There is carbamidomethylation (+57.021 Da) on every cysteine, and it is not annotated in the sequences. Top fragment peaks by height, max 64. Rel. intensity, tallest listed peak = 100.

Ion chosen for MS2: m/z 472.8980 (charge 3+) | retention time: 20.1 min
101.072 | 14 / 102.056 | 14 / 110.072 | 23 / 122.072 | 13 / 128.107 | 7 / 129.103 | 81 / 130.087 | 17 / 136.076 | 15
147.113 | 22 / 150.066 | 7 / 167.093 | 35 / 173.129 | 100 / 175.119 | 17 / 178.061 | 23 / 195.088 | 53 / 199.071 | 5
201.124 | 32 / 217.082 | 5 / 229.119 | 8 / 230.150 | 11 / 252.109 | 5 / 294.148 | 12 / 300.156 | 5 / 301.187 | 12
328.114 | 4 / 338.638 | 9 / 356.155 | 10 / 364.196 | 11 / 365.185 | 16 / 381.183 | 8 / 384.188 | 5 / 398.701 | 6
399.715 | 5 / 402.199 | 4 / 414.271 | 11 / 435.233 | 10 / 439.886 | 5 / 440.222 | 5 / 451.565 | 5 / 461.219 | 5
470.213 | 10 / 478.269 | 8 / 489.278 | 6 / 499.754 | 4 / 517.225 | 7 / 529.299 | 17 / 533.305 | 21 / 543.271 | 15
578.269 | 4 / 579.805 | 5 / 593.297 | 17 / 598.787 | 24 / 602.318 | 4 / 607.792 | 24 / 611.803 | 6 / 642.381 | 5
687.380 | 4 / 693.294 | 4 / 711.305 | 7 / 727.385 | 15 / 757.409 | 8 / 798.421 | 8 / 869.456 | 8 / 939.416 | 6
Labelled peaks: {"y1": 147.113, "y2": 294.148, "y3": 365.185, "y4": 478.269, "y5": 593.297, "y11^2": 611.803, "b2": 195.088, "b3": 252.109, "b7": 711.305, "b7^2": 356.155, "b9": 939.416, "b9^2": 470.213, "y1-18": 129.103, "y1-17": 130.087, "y2-64": 230.150, "y3-64": 301.187, "y4-64": 414.271, "y5-64": 529.299, "y6-64": 642.381, "y7-64": 757.409, "y7-18^2": 402.199, "y11-64^2": 579.805, "b6-18": 578.269, "b7-18": 693.294, "a2": 167.093, "p-64^3": 451.565, "internal DIA": 300.156, "immonium E": 102.056, "immonium H": 110.072}
Putative peptide: GHGSKEDIDIAM[Oxidation]K
Confidence: 99%
Molecular formula: C58H97N17O22S | Monoisotopic mass: 1415.6715 Da | Bond coverage: 8 of 12

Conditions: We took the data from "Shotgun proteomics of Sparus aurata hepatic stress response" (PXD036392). This one is from Sparus aurata. Digestion was done with trypsin. Acquisition instrument: Q Exactive.